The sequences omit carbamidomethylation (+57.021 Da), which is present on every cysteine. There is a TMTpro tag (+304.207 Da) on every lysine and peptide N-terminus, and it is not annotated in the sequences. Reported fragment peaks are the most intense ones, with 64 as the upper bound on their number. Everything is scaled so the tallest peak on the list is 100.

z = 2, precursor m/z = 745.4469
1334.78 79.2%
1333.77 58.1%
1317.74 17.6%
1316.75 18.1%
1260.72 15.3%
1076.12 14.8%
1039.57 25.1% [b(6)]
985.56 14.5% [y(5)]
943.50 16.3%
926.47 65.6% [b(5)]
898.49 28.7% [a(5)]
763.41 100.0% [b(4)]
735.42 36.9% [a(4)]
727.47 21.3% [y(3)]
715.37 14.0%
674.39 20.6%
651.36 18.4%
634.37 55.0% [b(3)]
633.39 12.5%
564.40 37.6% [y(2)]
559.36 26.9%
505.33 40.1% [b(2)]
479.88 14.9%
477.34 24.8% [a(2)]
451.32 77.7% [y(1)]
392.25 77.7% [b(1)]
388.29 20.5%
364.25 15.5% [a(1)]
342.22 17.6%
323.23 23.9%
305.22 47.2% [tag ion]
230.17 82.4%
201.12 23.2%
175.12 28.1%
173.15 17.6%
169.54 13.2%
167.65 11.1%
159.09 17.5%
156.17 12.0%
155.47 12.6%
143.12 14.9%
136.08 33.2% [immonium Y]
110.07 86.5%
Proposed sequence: SIEEYLK
ID confidence: 99%
Not ruled out: -
Modified residues: only the fixed ones
Intensity explained: 50%
Bond coverage: 6 of 6
Protein match: RAS protein activator like 2 (Rasal2, E9PW37)
Organism: Mus musculus
Precursor neutral mass: 1488.879 Da
Residues whose order the peaks leave open: none

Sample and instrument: Organism(s): Mus musculus. The sample: material: medial prefrontal cortex. The protease used was trypsin. Analysis was carried out on Orbitrap Fusion Lumos.